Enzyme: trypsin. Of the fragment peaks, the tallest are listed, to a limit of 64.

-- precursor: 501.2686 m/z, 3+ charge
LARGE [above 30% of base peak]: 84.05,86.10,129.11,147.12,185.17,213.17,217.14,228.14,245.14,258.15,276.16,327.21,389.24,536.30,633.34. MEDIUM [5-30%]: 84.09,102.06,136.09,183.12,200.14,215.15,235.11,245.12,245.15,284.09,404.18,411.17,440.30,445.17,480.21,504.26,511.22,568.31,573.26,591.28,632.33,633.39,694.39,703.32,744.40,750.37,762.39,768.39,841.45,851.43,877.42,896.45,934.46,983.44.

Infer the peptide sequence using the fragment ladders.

Precursor m/z = 501.2686, charge = 3+, neutral mass = 1500.784 Da.

Beginning at water plus a proton (19.018), read the y ions from the C-terminus:
y1 147.12: +128.10 = K
y2 276.16: +129.04 = E
y3 389.24: +113.08 = L/I
y4 536.30: +147.06 = F
y5 633.34: +97.04 = P
y6 762.39: +129.05 = E
y7 877.42: +115.03 = D
y8 934.46: +57.04 = G
Step from the last y ion to MH+: 567.33 = a stretch of undetermined residues

b series, N-terminal residue first, counted from a proton (1.007):
b2 213.17: +212.16 = maybe L/I + V; order not shown
b3 327.21: +114.04 = N
b4 440.30: +113.09 = L/I

Joining the ladders at b 440.30 and y 934.46: 128.04 = Q

These steps get as far as [212.16 Da]NLQGDEPFLEK, leaving the gaps open. Read L as L or I.

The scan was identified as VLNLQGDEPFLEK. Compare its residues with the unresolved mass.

- VL: calculated 212.152, observed 212.16
Calculated mass 1500.782 Da; observed 1500.784 Da.

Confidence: 0.99
What each peak is: 185.17 [a2], 213.17 [b2], 228.14 [int LN], 536.30 [y4], 327.21 [b3], 389.24 [y3], 633.34 [y5], 258.15 [y2-H2O], 276.16 [y2], 147.12 [y1], 200.14 [int LN-CO], 744.40 [y6-H2O], 877.42 [y7], 440.30 [b4], 934.46 [y8], 851.43 [b8-H2O], 762.39 [y6]